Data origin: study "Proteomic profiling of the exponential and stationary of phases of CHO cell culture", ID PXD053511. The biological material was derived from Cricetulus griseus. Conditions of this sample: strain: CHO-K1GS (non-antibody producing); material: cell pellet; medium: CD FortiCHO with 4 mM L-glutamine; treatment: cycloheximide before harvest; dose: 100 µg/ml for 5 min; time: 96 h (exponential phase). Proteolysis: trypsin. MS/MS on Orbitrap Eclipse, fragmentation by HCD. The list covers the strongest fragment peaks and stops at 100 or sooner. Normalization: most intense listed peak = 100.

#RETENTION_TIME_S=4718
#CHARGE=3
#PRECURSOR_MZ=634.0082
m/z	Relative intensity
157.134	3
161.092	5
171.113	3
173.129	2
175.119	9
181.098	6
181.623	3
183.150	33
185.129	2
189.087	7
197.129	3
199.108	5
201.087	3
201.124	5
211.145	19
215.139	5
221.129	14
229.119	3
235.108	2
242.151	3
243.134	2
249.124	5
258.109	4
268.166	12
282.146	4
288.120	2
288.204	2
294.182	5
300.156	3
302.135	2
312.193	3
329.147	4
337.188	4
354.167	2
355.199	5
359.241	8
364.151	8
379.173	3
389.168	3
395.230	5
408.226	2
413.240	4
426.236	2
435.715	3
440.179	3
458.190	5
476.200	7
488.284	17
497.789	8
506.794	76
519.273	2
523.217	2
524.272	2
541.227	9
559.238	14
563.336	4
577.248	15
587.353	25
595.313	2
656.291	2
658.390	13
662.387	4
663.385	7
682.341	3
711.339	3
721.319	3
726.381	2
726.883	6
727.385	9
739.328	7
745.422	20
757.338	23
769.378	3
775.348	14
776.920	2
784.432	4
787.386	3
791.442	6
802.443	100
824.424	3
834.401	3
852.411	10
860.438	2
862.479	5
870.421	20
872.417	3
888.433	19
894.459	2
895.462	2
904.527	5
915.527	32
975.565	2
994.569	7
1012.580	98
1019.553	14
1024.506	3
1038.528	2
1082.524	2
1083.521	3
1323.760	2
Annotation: 175.119: y1 +R; 288.204: y2 +I; 359.241: y3 +A; 488.284: y4 +E; 587.353: y5 +V; 294.182: y5++; 658.390: y6 +A; 745.422: y7 +S; 802.443: y8 +G; 915.527: y9 +L; 1012.580: y10 +P; 506.794: y10++; 563.336: y11++ +I; 1323.760: y13 +PT; 662.387: y13++; 189.087: b2 +TS; 476.200: b5 +SAE; 577.248: b6 +T; 775.348: b8 +PT; 888.433: b9 +I; 784.432: y8-H2O; 994.569: y10-H2O; 497.789: y10-H2O++; 258.109: b3-H2O; 329.147: b4-H2O; 458.190: b5-H2O; 559.238: b6-H2O; 656.291: b7-H2O; 757.338: b8-H2O; 870.421: b9-H2O; 161.092: a2; 860.438: a9; 157.134: int(AI-CO); 171.113: int(LG); 181.098: int(TP-H2O); 183.150: int(IP-CO); 185.129: int(AI); 197.129: int(TI-H2O); 199.108: int(TP); 201.087: int(AE); 201.124: int(VE-CO); 211.145: int(IP); 215.139: int(TI); 229.119: int(VE); 268.166: int(PLG); 282.146: int(TPT-H2O); 288.120: int(SAE); 300.156: int(TPT); 302.135: int(AET); 312.193: int(PTI); 355.199: int(PLGS); 389.168: int(SAET); 413.240: int(TPTI); 426.236: int(PLGSA)
Hits:
  TSSAETPTIPLGSAVEAIR [very strong]
Mods: none
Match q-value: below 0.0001
Measured neutral mass: 1899.003 Da